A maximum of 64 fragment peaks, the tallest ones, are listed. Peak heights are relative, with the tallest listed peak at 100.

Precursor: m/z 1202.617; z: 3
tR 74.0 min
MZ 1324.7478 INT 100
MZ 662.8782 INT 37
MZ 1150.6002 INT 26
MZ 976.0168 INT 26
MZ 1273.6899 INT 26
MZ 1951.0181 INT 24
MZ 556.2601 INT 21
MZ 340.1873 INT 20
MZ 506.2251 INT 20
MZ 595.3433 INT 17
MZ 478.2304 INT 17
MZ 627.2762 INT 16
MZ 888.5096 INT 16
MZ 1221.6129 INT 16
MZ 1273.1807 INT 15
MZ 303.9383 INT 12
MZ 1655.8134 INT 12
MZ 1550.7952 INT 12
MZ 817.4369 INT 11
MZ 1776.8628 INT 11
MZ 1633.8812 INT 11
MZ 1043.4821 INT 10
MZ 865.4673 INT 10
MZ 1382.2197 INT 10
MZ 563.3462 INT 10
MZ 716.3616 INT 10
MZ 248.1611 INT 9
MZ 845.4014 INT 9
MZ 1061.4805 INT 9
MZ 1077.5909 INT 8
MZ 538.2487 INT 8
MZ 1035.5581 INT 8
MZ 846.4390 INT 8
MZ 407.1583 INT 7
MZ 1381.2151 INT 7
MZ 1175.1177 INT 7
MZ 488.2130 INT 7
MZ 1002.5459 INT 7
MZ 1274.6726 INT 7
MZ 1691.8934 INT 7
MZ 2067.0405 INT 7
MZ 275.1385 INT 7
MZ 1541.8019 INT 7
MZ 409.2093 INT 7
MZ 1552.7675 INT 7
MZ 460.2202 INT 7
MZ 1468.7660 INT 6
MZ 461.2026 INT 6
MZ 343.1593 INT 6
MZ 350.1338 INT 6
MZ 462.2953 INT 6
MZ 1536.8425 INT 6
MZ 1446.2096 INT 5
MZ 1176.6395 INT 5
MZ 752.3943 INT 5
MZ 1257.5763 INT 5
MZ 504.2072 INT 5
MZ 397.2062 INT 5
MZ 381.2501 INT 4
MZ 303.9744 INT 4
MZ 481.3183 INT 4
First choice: YGVGEPLESEPVLAVDPYGPPDPPKNPEVTTITK [fairly high]
Modifications: none | Formula: C164H253N37O54 | Bond coverage: 14 of 33 | Source protein: Titin (Ttn, A2ASS6) | Order not shown by the fragments: Y1-E5, P6-L7, S9-E10, P11-V12, L13-D16, P17-G19, P21-D22, P23-K25, P27-V29, T31-I32, T33-K34
Explained peaks: 248.16 [y2], 462.30 [y4], 563.35 [y5], 888.51 [y8], 1002.55 [y9], 1324.75 [y12], 662.88 [y12²⁺], 1536.84 [y14], 1633.88 [y15], 817.44 [y15²⁺], 1951.02 [y18], 976.02 [y18²⁺], 1175.12 [y22²⁺], 1273.18 [y24²⁺], 1381.22 [y26²⁺], 1550.80 [y29²⁺], 506.23 [b5], 716.36 [b7], 845.40 [b8], 1061.48 [b10], 1655.81 [b16], 1541.80 [y29-H2O²⁺], 488.21 [b5-H2O], 1043.48 [b10-H2O], 478.23 [a5], 340.19 [internal EPL], 343.16 [internal GVGE], 381.25 [internal PVLA], 397.21 [internal GEPL], 556.26 [internal PLESE], 595.34 [internal PVLAVD], 627.28 [internal PYGPPD], 1273.69 [y24²⁺ iso1]

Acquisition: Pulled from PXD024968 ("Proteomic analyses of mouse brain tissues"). Material from Mus musculus was analysed. The protease used was trypsin. For these measurements the instrument was Q Exactive HF and fragmentation was done by HCD.